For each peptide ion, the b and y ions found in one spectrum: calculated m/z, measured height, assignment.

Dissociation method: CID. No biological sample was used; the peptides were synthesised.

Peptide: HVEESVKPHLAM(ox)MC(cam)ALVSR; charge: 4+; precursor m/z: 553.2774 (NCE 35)
175.119 / 0.05 "y1"
181.113 / 0.01 "y3++"
237.135 / 0.08 "b2"
248.114 / 0.01 "b4++"
262.151 / 0.20 "y2"
270.477 / 0.02 "b7+++"
273.174 / 0.04 "y5++"
341.164 / 0.03 "b6++"
348.514 / 0.07 "b9+++"
353.189 / 0.09 "y6++"
361.219 / 0.51 "y3"
366.177 / 0.03 "b3"
386.208 / 0.08 "b10+++"
409.888 / 0.22 "b11+++"
418.710 / 0.11 "y7++"
435.547 / 0.03 "y11+++"
453.738 / 0.03 "b8++"
458.899 / 0.92 "b12+++"
467.898 / 0.06 "y12+++"
474.303 / 0.64 "y4"
492.227 / 0.20 "y8++"
495.220 / 0.12 "b4"
502.579 / 0.24 "b13+++"
510.596 / 0.13 "y13+++"
522.267 / 0.34 "b9++"
527.746 / 0.14 "y9++"
543.619 / 0.09 "y14+++"
545.341 / 1.00 "y5"
572.630 / 0.04 "y15+++"
578.809 / 0.08 "b10++"
579.602 / 0.23 "b15+++"
582.252 / 0.07 "b5"
584.288 / 0.08 "y10++"
614.328 / 0.20 "b11++"
615.644 / 0.11 "y16+++"
617.297 / 0.10 "b16+++"
650.320 / 0.08 "b17+++"
652.817 / 0.08 "y11++"
658.658 / 0.07 "y17+++"
679.330 / 0.22 "b18+++"
681.320 / 0.15 "b6"
687.845 / 0.33 "b12++"
701.344 / 0.14 "y12++"
705.371 / 0.37 "y6"
753.366 / 0.33 "b13++"
765.391 / 0.07 "y13++"
809.415 / 0.06 "b7"
814.925 / 0.09 "y14++"
833.381 / 0.10 "b14++"
836.412 / 0.12 "y7"
858.441 / 0.02 "y15++"
868.899 / 0.35 "b15++"
906.468 / 0.01 "b8"
925.442 / 0.09 "b16++"
983.447 / 0.05 "y8"
987.484 / 0.01 "y17++"
1018.492 / 0.01 "b18++"
1043.527 / 0.01 "b9"
1054.484 / 0.01 "y9"
1167.568 / 0.01 "y10"
1227.648 / 0.01 "b11"
1374.683 / 0.01 "b12"

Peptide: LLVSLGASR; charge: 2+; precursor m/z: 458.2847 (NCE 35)
175.119 / 0.01 "y1"
227.175 / 0.43 "b2"
252.150 / 0.01 "y5++"
262.151 / 0.04 "y2"
326.244 / 0.16 "b3"
333.188 / 0.06 "y3"
345.201 / 0.08 "y7++"
390.210 / 0.59 "y4"
401.743 / 0.01 "y8++"
413.276 / 0.06 "b4"
503.294 / 0.12 "y5"
526.360 / 0.28 "b5"
583.381 / 0.04 "b6"
590.326 / 0.49 "y6"
654.419 / 0.02 "b7"
689.394 / 1.00 "y7"
741.451 / 0.01 "b8"
802.478 / 0.02 "y8"

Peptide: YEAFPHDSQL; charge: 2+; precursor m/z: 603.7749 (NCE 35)
260.160 / 0.02 "y2"
293.113 / 0.65 "b2"
300.143 / 0.01 "y5++"
347.193 / 0.03 "y3"
364.150 / 0.37 "b3"
373.169 / 0.01 "b6++"
422.203 / 0.01 "y7++"
457.722 / 0.04 "y8++"
462.219 / 0.02 "y4"
474.198 / 0.02 "b8++"
511.219 / 0.22 "b4"
522.243 / 0.02 "y9++"
538.228 / 0.48 "b9++"
608.271 / 0.01 "b5"
696.331 / 0.91 "y6"
745.330 / 0.05 "b6"
843.400 / 0.37 "y7"
860.357 / 0.06 "b7"
914.437 / 1.00 "y8"
947.389 / 0.07 "b8"
1043.479 / 0.04 "y9"
1075.448 / 0.07 "b9"